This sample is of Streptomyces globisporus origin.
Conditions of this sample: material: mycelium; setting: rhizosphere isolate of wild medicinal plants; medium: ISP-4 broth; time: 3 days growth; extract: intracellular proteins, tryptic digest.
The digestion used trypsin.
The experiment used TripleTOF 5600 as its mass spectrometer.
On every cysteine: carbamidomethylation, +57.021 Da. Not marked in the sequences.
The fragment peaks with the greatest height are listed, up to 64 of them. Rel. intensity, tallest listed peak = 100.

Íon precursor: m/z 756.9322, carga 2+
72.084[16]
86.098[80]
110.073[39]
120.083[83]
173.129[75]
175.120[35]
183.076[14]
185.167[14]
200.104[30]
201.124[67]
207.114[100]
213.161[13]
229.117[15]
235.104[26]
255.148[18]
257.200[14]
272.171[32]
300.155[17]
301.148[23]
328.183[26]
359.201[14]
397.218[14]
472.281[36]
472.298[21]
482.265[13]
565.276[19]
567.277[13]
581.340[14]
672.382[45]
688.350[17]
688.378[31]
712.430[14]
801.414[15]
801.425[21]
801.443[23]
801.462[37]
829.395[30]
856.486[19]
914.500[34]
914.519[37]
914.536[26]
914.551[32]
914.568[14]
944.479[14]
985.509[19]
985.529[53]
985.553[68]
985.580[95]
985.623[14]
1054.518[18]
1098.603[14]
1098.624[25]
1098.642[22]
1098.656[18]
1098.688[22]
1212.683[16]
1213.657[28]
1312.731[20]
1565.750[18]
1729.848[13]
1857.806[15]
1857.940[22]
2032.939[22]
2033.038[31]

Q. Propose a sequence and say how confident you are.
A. SLVDLALITDISPR (firm, 99%)

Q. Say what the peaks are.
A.
* 86.098 = immonium L/I
* 173.129 = a2
* 175.120 = y1
* 201.124 = b2
* 255.148 = y2-NH3
* 272.171 = y2
* 300.155 = internal DLA
* 328.183 = internal LVD
* 359.201 = y3
* 472.281 = y4
* 581.340 = b6-H2O
* 688.350 = y6
* 712.430 = b7
* 801.443 = y7
* 914.536 = y8
* 985.580 = y9
* 1098.656 = y10
* 1213.657 = y11
* 1312.731 = y12

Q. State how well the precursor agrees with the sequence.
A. Error -4.0 ppm vs. calculated m/z 756.9352.

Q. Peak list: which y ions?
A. y1, y2, y3, y4, y6, y7, y8, y9, y10, y11 and y12.